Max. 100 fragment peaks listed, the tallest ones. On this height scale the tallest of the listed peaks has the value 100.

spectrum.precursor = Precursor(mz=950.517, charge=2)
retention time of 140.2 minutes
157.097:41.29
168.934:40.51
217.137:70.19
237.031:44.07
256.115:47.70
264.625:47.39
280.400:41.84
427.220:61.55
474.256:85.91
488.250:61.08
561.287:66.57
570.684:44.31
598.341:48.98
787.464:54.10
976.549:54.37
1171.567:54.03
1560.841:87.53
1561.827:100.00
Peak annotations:
PSLE internal: 427.220
y4: 474.256
y5: 561.287
y7: 787.464
y14: 1560.841
What it could be:
* EPIPSLEAIYLLSPTEK [high]
PTMs: none
Monoisotopic mass: 1899.0241 Da
Intensity explained: 34%
Cleavages seen: 4 of 16

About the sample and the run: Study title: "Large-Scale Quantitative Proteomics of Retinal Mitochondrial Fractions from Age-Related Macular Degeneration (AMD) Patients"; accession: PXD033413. In terms of species, the sample is from Homo sapiens. Conditions of this sample: material: retinal pigment epithelium, organelle-enriched fraction; clinical group: early AMD (Minnesota Grading System stage 2). Protein digestion was performed with trypsin. The mass spectrometer used for acquisition was Orbitrap Fusion Lumos.